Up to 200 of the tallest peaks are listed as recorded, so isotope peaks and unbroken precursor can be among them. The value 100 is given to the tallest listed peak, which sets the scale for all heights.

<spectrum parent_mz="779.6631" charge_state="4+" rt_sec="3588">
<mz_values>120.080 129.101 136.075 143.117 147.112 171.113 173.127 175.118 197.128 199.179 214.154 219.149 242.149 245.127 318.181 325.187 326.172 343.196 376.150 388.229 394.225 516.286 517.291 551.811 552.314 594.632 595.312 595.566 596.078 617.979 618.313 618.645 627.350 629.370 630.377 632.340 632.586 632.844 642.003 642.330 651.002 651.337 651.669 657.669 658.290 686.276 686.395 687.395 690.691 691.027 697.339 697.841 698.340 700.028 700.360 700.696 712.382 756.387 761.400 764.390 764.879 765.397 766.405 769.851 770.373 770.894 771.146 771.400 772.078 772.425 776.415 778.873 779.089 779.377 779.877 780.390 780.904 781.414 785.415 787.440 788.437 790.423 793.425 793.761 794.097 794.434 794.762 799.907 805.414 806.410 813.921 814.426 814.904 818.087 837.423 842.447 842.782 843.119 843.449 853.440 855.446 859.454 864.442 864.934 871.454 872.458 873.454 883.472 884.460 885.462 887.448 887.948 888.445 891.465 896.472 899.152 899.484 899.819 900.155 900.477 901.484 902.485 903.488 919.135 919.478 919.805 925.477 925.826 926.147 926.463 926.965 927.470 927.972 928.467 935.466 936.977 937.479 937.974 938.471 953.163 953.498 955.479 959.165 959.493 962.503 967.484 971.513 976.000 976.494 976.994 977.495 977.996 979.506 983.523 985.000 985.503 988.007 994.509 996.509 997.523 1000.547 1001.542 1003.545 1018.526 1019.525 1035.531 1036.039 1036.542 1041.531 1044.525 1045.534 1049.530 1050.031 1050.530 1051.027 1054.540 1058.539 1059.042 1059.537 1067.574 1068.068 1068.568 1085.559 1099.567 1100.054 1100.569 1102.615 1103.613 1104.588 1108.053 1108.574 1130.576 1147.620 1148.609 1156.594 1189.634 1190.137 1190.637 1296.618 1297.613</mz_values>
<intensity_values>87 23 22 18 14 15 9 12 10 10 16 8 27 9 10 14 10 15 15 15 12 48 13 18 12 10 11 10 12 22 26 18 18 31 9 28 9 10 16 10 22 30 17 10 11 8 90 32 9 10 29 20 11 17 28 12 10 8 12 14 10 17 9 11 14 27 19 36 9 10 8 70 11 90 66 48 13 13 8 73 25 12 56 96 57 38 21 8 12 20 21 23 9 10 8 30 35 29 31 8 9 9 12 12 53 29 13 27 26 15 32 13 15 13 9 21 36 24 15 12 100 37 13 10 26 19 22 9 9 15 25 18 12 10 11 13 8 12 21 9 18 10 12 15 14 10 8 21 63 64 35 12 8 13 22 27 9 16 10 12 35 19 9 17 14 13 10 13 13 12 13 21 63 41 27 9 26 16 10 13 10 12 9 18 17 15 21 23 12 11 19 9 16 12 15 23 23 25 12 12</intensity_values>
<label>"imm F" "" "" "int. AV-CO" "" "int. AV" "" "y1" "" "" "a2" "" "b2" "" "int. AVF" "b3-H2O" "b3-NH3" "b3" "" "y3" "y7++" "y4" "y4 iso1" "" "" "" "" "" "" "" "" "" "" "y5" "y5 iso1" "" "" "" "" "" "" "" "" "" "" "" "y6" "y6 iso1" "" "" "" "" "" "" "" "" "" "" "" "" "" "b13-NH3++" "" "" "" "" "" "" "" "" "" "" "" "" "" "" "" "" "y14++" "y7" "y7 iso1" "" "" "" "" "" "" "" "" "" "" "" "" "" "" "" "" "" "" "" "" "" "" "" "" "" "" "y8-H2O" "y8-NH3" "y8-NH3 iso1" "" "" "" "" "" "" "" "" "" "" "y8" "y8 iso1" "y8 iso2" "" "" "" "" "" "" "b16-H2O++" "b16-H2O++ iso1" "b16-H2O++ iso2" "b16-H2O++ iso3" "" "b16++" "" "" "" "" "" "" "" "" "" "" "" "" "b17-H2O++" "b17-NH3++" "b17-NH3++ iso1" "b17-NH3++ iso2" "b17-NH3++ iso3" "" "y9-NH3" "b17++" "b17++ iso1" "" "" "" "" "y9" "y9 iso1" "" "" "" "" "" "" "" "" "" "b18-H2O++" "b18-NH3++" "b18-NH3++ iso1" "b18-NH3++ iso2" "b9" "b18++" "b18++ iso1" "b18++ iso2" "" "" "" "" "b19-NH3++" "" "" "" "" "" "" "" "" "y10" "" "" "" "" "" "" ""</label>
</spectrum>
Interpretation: QLTPN(deam)EIKELEHLHDAVFVNTGLQNVR
Confidence in the match: 65%
Neutral mass: 3114.623 Da

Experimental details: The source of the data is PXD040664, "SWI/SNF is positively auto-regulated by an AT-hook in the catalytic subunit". Organism: Saccharomyces cerevisiae. Conditions of this sample: material: purified SWI/SNF complex bound to nucleosomes; treatment: BS3 crosslinking; dose: 115 uM BS3; time: 2 h crosslinking. The digestion used trypsin. Setup: LTQ Orbitrap Elite, HCD.